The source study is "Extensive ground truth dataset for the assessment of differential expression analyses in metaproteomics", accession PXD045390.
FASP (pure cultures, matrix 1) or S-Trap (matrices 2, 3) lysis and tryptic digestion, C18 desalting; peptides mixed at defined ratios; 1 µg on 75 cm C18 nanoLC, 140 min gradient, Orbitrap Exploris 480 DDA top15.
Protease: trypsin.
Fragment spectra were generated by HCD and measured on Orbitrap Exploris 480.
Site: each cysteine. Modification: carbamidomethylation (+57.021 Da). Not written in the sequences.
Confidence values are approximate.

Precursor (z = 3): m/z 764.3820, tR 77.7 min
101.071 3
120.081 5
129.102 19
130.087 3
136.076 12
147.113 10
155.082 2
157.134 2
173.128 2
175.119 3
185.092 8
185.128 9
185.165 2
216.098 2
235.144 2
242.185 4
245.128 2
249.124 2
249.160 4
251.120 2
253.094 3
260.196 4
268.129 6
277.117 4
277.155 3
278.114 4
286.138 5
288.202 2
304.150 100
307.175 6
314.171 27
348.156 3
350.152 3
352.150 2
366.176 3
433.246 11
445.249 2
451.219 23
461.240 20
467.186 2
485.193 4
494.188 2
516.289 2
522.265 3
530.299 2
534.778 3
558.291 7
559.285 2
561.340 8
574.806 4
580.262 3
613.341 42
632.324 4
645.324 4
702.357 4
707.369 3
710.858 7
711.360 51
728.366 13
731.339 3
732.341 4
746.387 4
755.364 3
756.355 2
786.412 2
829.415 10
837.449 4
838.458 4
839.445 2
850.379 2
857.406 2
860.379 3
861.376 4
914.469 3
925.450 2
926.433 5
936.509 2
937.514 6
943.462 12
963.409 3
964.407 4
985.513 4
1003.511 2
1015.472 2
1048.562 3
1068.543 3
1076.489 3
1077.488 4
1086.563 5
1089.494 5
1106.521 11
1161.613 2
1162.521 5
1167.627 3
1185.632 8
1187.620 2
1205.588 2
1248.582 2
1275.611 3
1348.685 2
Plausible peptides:
1. LKLGDMQQATVYNTDPAAQAR (secure)
PTMs: none | Calculated monoisotopic mass: 2290.1376 Da | Precursor mass error: -5.8 ppm | Matched intensity: 27% | Backbone bonds with an ion: 13 of 20
What each peak is:
101.07  immonium Q
136.08  immonium Y
175.12  y1
242.19  b2
286.14  int. LGD
307.18  y6^2
445.25  y4
494.19  int. YNTD
516.29  y5
534.78  b10-H2O^2
613.34  y6
728.37  y7
786.41  b7
829.42  y8
914.47  b8
925.45  y9-H2O
926.43  y9-NH3
943.46  y9
985.51  b9
1068.54  b10-H2O
1086.56  b10
1089.49  y10-NH3
1106.52  y10
1167.63  b11-H2O
1185.63  b11
1205.59  y11
1348.69  b12